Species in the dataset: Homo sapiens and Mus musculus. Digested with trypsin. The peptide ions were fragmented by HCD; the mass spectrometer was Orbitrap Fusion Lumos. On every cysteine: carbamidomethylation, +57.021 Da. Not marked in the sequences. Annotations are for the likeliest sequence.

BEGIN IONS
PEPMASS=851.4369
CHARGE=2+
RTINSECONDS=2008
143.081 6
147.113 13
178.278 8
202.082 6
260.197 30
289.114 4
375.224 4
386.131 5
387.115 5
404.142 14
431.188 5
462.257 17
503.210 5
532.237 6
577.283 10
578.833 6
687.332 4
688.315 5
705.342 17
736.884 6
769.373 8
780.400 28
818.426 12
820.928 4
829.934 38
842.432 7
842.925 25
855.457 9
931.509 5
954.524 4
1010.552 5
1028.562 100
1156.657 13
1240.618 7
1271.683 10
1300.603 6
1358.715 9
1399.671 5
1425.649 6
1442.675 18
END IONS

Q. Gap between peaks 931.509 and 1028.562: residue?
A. The residue matching the gap of 97.053 is proline (P), residue mass 97.053.

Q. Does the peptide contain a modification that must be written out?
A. Yes, this peptide has carbamylation on the N-terminus.

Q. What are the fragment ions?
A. 147.113 -> y1, 260.197 -> y2, 375.224 -> y3, 462.257 -> y4, 577.283 -> y5, 705.342 -> y6, 818.426 -> y7, 931.509 -> y8, 1028.562 -> y9, 1156.657 -> y10, 578.833 -> y10++, 1271.683 -> y11, 1358.715 -> y12, 736.884 -> y13++, 780.400 -> y14++, 143.081 -> b1, 431.188 -> b4, 1240.618 -> b11, 1442.675 -> b13, 687.332 -> y6-H2O, 688.315 -> y6-NH3, 1010.552 -> y9-H2O, 1425.649 -> b13-NH3, 769.373 -> b14-H2O++, 842.432 -> precursor-H2O++, 842.925 -> precursor-NH3++, 202.082 -> int. SN, 289.114 -> int. SNS, 404.142 -> int. SNSD

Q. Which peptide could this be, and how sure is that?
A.
#1 [Carbamyl]-VSNSDKPLIQDSDLK | 90%

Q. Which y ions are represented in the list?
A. y1, y2, y3, y4, y5, y6, y7, y8, y9, y10, y11, y12, y13 and y14.